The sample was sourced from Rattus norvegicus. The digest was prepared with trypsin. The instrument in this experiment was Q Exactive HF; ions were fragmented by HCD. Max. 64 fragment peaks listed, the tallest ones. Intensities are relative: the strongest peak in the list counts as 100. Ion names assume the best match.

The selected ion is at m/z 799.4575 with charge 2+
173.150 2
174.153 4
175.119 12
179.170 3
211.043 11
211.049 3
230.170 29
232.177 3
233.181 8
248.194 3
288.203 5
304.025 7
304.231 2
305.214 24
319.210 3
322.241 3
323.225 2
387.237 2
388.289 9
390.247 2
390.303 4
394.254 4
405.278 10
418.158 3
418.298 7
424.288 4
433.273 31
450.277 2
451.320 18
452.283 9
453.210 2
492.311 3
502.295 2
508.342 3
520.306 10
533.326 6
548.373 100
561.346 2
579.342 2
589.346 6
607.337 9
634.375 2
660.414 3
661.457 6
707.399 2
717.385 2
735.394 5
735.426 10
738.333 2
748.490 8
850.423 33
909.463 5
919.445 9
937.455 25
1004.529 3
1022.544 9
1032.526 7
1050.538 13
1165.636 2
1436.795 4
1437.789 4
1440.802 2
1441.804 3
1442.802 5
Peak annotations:
mz,ion
305.21,tag ion
405.28,a1
418.16,int SSQD
433.27,b1
451.32,y1
492.31,a2
502.30,b2-18
520.31,b2
548.37,y2
579.34,a3
607.34,b3
661.46,y3
707.40,a4
717.39,b4-18
735.39,b4
748.49,y4
850.42,b5
909.46,a6
919.45,b6-18
937.46,b6
1022.54,a7
1032.53,b7-18
1050.54,b7
1165.64,y8
Match: [+304.2071]-QSSQDSLPK[+304.2071] (0.99)
Chemical formula: C56[13C]14H118N14[15N]4O23
Protein's organism: Rattus norvegicus
Observed mass: 1596.900 Da